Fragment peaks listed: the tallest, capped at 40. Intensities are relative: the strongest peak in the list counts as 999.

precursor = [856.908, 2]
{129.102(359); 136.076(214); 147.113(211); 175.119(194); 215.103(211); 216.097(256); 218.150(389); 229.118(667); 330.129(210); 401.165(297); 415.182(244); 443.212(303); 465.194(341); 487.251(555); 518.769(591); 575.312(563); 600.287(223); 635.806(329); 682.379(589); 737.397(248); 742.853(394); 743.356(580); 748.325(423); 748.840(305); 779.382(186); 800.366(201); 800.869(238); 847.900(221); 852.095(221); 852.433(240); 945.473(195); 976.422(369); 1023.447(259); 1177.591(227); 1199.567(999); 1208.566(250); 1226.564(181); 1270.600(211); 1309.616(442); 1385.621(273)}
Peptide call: IDVDAPDIDIHGPDAK with a sodium ion in place of a proton (+21.982 Da) (unlocalised)
Reliability: good, 90%
Protein's organism: Homo sapiens
Precursor neutral mass: 1711.801 Da
Assignments:
{129.102(359) y(1)-H2O; 136.076(214) n/a; 147.113(211) y(1); 175.119(194) n/a; 215.103(211) int DV; 216.097(256) n/a; 218.150(389) y(2); 229.118(667) b(2); 330.129(210) int DVD; 401.165(297) int DVDA; 415.182(244) n/a; 443.212(303) b(4); 465.194(341) n/a; 487.251(555) y(5); 518.769(591) n/a; 575.312(563) n/a; 600.287(223) y(11)^2+; 635.806(329) y(12)^2+; 682.379(589) n/a; 737.397(248) y(7); 742.853(394) y(14)^2+; 743.356(580) y(14)^2+ iso1; 748.325(423) n/a; 748.840(305) n/a; 779.382(186) n/a; 800.366(201) y(15)^2+; 800.869(238) y(15)^2+ iso1; 847.900(221) precursor-H2O^2+; 852.095(221) n/a; 852.433(240) n/a; 945.473(195) n/a; 976.422(369) b(9); 1023.447(259) n/a; 1177.591(227) n/a; 1199.567(999) y(11); 1208.566(250) b(11)-H2O; 1226.564(181) b(11); 1270.600(211) y(12); 1309.616(442) n/a; 1385.621(273) y(13)}

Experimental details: Species listed for the study: Homo sapiens and Mus musculus. Enzymatic digestion was performed using trypsin. Spectra from Q Exactive.